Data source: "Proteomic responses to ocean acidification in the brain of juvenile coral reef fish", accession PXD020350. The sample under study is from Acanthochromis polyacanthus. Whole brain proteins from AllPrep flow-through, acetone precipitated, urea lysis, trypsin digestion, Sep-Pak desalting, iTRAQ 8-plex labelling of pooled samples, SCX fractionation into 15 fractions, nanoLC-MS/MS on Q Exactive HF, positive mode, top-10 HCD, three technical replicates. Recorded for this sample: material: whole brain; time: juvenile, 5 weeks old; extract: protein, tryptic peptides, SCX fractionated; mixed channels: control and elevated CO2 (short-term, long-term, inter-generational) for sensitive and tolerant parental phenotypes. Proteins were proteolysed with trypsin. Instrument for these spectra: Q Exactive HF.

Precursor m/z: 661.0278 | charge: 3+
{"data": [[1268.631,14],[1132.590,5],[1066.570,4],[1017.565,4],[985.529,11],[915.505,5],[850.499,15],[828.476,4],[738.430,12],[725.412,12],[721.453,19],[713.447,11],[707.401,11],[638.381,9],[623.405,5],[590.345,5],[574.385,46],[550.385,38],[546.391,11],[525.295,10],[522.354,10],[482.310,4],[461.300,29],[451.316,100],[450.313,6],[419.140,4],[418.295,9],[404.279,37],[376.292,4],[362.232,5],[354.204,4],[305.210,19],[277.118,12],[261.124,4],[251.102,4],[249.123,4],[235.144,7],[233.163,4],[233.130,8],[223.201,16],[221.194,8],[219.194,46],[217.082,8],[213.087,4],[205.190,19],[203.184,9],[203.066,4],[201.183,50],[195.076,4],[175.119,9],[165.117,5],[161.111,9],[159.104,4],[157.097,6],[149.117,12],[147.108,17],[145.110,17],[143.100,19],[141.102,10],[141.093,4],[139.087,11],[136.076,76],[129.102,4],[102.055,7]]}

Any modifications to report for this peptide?
Modified: yes (an iTRAQ 8-plex tag on the N-terminus and an iTRAQ 8-plex tag on K12).

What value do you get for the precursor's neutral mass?
1980.062 Da, which is the difference m/z − 1.00728 multiplied by 3.

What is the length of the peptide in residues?
12 residues.

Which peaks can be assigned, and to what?
y1 451.316; y2 550.385; y3 713.447; y4 828.476; y5 915.505; b1 404.279; b2 461.300; b3 574.385; b4 721.453; b5 850.499; b7 1066.570; b9 1268.631; a3 546.391; int(DS) 203.066; int(TD) 217.082; int(FE-CO) 249.123; int(FE) 277.118; int(TDSD) 419.140; imm(E) 102.055; imm(Y) 136.076; tag ion 305.210

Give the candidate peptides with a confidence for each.
(itraq8)-VGIFETDSDYVK(itraq8) (confidence 99%)
Further peaks fit a co-eluting peptide: (itraq8)-GYISPYFINTAK(itraq8)/3 at m/z 661.38, with y2 522.354; b2 525.295; y3 623.405; b3 638.381; b4 725.412; b6 985.529; b7 1132.590